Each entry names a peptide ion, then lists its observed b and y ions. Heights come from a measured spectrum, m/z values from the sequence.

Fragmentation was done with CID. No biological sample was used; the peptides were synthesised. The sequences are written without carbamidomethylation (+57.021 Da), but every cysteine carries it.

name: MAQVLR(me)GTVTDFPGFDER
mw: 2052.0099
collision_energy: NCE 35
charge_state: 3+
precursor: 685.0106
peaks:
  720.331: 100  # y(6)
  667.350: 67  # b(12)^2
  593.816: 39  # b(11)^2
  360.669: 30  # y(6)^2
  867.400: 20  # y(7)
  1083.474: 20  # y(9)
  623.278: 15  # y(5)
  925.973: 14  # y(16)^2
  982.427: 14  # y(8)
  434.203: 11  # y(7)^2
  861.944: 11  # y(15)^2
  970.550: 11  # b(9)
  1333.693: 11  # b(12)
  304.162: 10  # y(2)
  812.410: 10  # y(14)^2
  485.779: 9  # b(9)^2
  542.241: 9  # y(9)^2
  536.303: 8  # b(10)^2
  871.482: 7  # b(8)
  436.245: 6  # b(8)^2
  715.877: 6  # b(13)^2
  1186.625: 6  # b(11)
  566.257: 5  # y(4)
  755.868: 5  # y(13)^2
  875.435: 5  # b(16)^2
  419.188: 4  # y(3)
  713.413: 4  # b(6)
  817.922: 4  # b(15)^2
  331.143: 3  # b(3)
  430.212: 3  # b(4)
  591.775: 3  # y(10)^2
  642.299: 3  # y(11)^2
  670.810: 3  # y(12)^2
  961.492: 3  # y(17)^2
  1182.543: 3  # y(10)
  357.210: 2  # b(6)^2
  543.296: 2  # b(5)
  744.387: 2  # b(14)^2
  939.956: 2  # b(17)^2
  1071.598: 2  # b(10)

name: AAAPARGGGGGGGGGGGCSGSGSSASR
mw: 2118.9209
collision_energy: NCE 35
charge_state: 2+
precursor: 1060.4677
peaks:
  1051.503: 100  # b(15)
  1582.626: 45  # y(21)
  953.912: 25  # y(24)^2
  795.359: 19  # y(9)
  1297.519: 15  # y(16)
  989.431: 14  # y(25)^2
  1525.604: 14  # y(20)
  1012.411: 13  # y(11)
  1412.608: 12  # b(19)
  538.310: 11  # b(6)
  708.327: 11  # y(8)
  1183.476: 11  # y(14)
  1468.583: 11  # y(19)
  1469.630: 11  # b(20)
  1165.546: 10  # b(17)
  1325.576: 10  # b(18)
  1354.540: 10  # y(17)
  937.460: 9  # b(13)
  955.390: 9  # y(10)
  994.481: 9  # b(14)
  1126.454: 9  # y(13)
  1240.497: 9  # y(15)
  1411.562: 9  # y(18)
  880.438: 8  # b(12)
  1945.817: 8  # b(26)
  651.306: 7  # y(7)
  652.353: 7  # b(8)
  823.417: 7  # b(11)
  1069.433: 7  # y(12)
  564.274: 6  # y(6)
  1024.949: 6  # y(26)^2
  1108.524: 6  # b(16)
  1556.662: 6  # b(21)
  1613.683: 6  # b(22)
  709.374: 5  # b(9)
  766.395: 5  # b(10)
  778.835: 5  # b(21)^2
  1700.715: 5  # b(23)
  869.867: 4  # y(22)^2
  973.412: 4  # b(26)^2
  382.208: 3  # b(5)
  420.220: 3  # y(4)
  507.252: 3  # y(5)
  595.331: 3  # b(7)
  905.386: 3  # y(23)^2
  592.241: 2  # y(14)^2
  763.306: 2  # y(20)^2
  791.817: 2  # y(21)^2
  807.345: 2  # b(22)^2
  929.896: 2  # b(25)^2
  1787.747: 2  # b(24)
  1858.785: 2  # b(25)
  333.188: 1  # y(3)
  497.744: 1  # b(14)^2
  735.319: 1  # b(20)^2
  894.377: 1  # b(24)^2

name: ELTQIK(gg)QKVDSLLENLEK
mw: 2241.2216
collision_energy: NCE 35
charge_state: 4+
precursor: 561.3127
peaks:
  632.325: 100  # y(5)
  745.409: 58  # y(6)
  373.208: 55  # y(6)^2
  749.417: 44  # b(12)^2
  633.690: 36  # y(15)^3
  503.282: 31  # y(4)
  553.309: 19  # y(13)^3
  667.372: 15  # y(16)^3
  499.947: 11  # b(12)^3
  478.264: 8  # b(7)^2
  699.379: 8  # b(17)^3
  708.391: 7  # y(12)^2
  243.134: 6  # b(2)
  276.155: 6  # y(2)
  316.666: 6  # y(5)^2
  389.239: 6  # y(3)
  542.311: 6  # b(8)^2
  537.642: 5  # b(13)^3
  656.365: 5  # b(16)^3
  805.959: 5  # b(13)^2
  429.750: 4  # y(7)^2
  585.324: 4  # b(5)
  591.004: 4  # y(14)^3
  692.875: 4  # b(11)^2
  858.493: 4  # y(7)
  927.502: 4  # b(15)^2
  473.266: 3  # y(8)^2
  580.656: 3  # b(14)^3
  644.361: 3  # y(11)^2
  1000.555: 3  # y(16)^2
  1060.552: 3  # y(9)
  252.145: 2  # y(4)^2
  472.240: 2  # b(4)
  591.846: 2  # b(9)^2
  618.670: 2  # b(15)^3
  649.359: 2  # b(10)^2
  705.067: 2  # y(17)^3
  829.460: 2  # y(13)^2
  870.481: 2  # b(14)^2
  414.235: 1  # b(6)^2
  433.242: 1  # b(10)^3
  530.780: 1  # y(9)^2
  886.002: 1  # y(14)^2
  945.525: 1  # y(8)
  984.044: 1  # b(16)^2
  1159.620: 1  # y(10)

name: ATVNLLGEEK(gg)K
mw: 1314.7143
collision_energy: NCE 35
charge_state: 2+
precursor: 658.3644
peaks:
  704.357: 100  # y(5)
  817.441: 63  # y(6)
  572.322: 17  # y(9)^2
  1044.568: 16  # y(8)
  930.525: 14  # y(7)
  389.251: 13  # y(2)
  518.293: 12  # y(3)
  499.287: 11  # b(5)
  522.788: 11  # y(8)^2
  647.336: 11  # y(4)
  612.372: 10  # b(6)
  1169.616: 8  # b(10)
  386.203: 3  # b(4)
  622.846: 3  # y(10)^2
  798.436: 3  # b(8)
  927.478: 3  # b(9)
  1143.637: 2  # y(9)
  465.766: 1  # y(7)^2
  585.312: 1  # b(10)^2
  669.393: 1  # b(7)

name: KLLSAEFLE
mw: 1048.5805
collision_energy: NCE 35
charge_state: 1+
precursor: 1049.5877
peaks:
  902.535: 100  # b(8)
  789.451: 45  # b(7)
  642.382: 19  # b(6)
  513.340: 7  # b(5)
  808.409: 3  # y(7)
  355.270: 2  # b(3)
  442.302: 2  # b(4)
  921.493: 2  # y(8)

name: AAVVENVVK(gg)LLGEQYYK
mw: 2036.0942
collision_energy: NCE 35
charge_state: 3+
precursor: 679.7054
peaks:
  787.362: 100  # y(6)
  898.483: 39  # y(14)^2
  848.949: 30  # y(13)^2
  948.017: 29  # y(15)^2
  569.335: 25  # b(10)^2
  782.441: 20  # b(8)
  625.877: 19  # b(11)^2
  784.428: 18  # y(12)^2
  900.446: 14  # y(7)
  730.341: 12  # y(5)
  470.261: 9  # b(5)
  628.338: 8  # y(9)^2
  242.150: 7  # b(3)
  683.372: 6  # b(7)
  864.470: 6  # b(15)^2
  1137.663: 6  # b(10)
  341.218: 5  # b(4)
  512.793: 5  # b(9)^2
  654.388: 5  # b(12)^2
  946.002: 5  # b(16)^2
  1013.530: 5  # y(8)
  310.176: 4  # y(2)
  473.239: 4  # y(3)
  584.304: 4  # b(6)
  601.298: 4  # y(4)
  1024.579: 4  # b(9)
  450.727: 3  # y(7)^2
  507.269: 3  # y(8)^2
  727.406: 2  # y(11)^2
  983.536: 2  # y(16)^2
  718.909: 1  # b(13)^2

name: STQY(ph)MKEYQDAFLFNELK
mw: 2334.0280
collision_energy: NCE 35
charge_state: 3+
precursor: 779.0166
peaks:
  763.435: 100  # y(6)
  650.351: 75  # y(5)
  713.273: 71  # b(11)^2
  910.503: 61  # y(7)
  843.349: 49  # b(13)^2
  1094.969: 30  # b(17)^2
  677.755: 24  # b(10)^2
  1038.427: 22  # b(16)^2
  1096.567: 19  # y(9)
  503.282: 16  # y(4)
  981.540: 14  # y(8)
  620.241: 12  # b(9)^2
  786.807: 12  # b(12)^2
  758.870: 11  # y(12)^2
  916.884: 10  # b(14)^2
  1009.952: 10  # y(15)^2
  612.817: 7  # y(10)^2
  973.905: 7  # b(15)^2
  1111.417: 7  # b(8)
  560.175: 5  # b(4)
  694.348: 5  # y(11)^2
  1425.539: 5  # b(11)
  389.239: 4  # y(3)
  455.755: 4  # y(7)^2
  556.212: 4  # b(8)^2
  691.216: 4  # b(5)
  1073.981: 4  # y(16)^2
  1224.626: 4  # y(10)
  548.787: 3  # y(9)^2
  822.917: 3  # y(13)^2
  888.437: 3  # y(14)^2
  1239.475: 3  # b(9)
  1354.502: 3  # b(10)
  260.197: 2  # y(2)
  491.274: 2  # y(8)^2
  819.311: 2  # b(6)
  1124.505: 2  # y(17)^2
  317.146: 1  # b(3)
  382.221: 1  # y(6)^2
  948.353: 1  # b(7)
  1572.608: 1  # b(12)

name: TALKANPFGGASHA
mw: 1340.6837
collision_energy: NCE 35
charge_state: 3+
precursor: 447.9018
peaks:
  499.226: 100  # y(6)
  422.240: 39  # b(8)^2
  585.307: 30  # y(12)^2
  348.706: 26  # b(7)^2
  372.177: 13  # y(8)^2
  442.204: 13  # y(5)
  599.351: 13  # b(6)
  558.296: 8  # b(12)^2
  173.092: 7  # b(2)
  429.199: 6  # y(9)^2
  528.765: 5  # y(11)^2
  385.183: 4  # y(4)
  414.271: 4  # b(4)
  479.261: 4  # b(10)^2
  314.146: 3  # y(3)
  646.294: 3  # y(7)
  227.114: 2  # y(2)
  250.117: 2  # y(6)^2
  514.780: 2  # b(11)^2
  620.825: 2  # y(13)^2
  696.404: 2  # b(7)
  286.176: 1  # b(3)
  626.825: 1  # b(13)^2

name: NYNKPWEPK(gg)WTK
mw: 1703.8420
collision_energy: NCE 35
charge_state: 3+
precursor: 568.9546
peaks:
  714.375: 100  # y(10)^2
  387.219: 54  # y(5)^2
  773.430: 46  # y(5)
  795.907: 29  # y(11)^2
  593.306: 18  # y(8)^2
  657.354: 17  # y(9)^2
  466.717: 15  # b(7)^2
  278.114: 12  # b(2)
  932.426: 11  # b(7)
  434.240: 7  # y(3)
  544.780: 7  # y(7)^2
  803.383: 6  # b(6)
  451.740: 5  # y(6)^2
  1185.605: 5  # y(8)
  779.875: 4  # b(11)^2
  248.160: 3  # y(2)
  260.629: 3  # b(4)^2
  392.156: 3  # b(3)
  515.243: 3  # b(8)^2
  520.251: 3  # b(4)
  636.312: 3  # b(9)^2
  676.378: 3  # y(4)
  729.352: 3  # b(10)^2
  617.304: 2  # b(5)
  902.473: 2  # y(6)
  402.195: 1  # b(6)^2

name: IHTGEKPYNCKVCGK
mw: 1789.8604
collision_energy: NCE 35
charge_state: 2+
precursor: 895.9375
peaks:
  1125.518: 100  # y(9)
  770.866: 69  # y(13)^2
  865.402: 49  # y(7)
  822.885: 31  # b(14)^2
  666.357: 27  # b(6)
  839.395: 25  # y(14)^2
  1253.613: 25  # y(10)
  1439.677: 25  # y(12)
  1540.725: 24  # y(13)
  364.165: 20  # y(3)
  538.262: 18  # b(5)
  926.473: 18  # b(8)
  794.374: 15  # b(13)^2
  1427.710: 15  # b(12)
  352.198: 9  # b(3)
  463.233: 7  # y(4)
  591.328: 7  # y(5)
  714.359: 7  # b(12)^2
  720.342: 7  # y(12)^2
  1328.642: 7  # b(11)
  627.310: 5  # y(10)^2
  664.824: 5  # b(11)^2
  751.359: 5  # y(6)
  763.410: 5  # b(7)
  1040.516: 5  # b(9)
  520.762: 4  # b(9)^2
  1028.465: 4  # y(8)
  1382.656: 4  # y(11)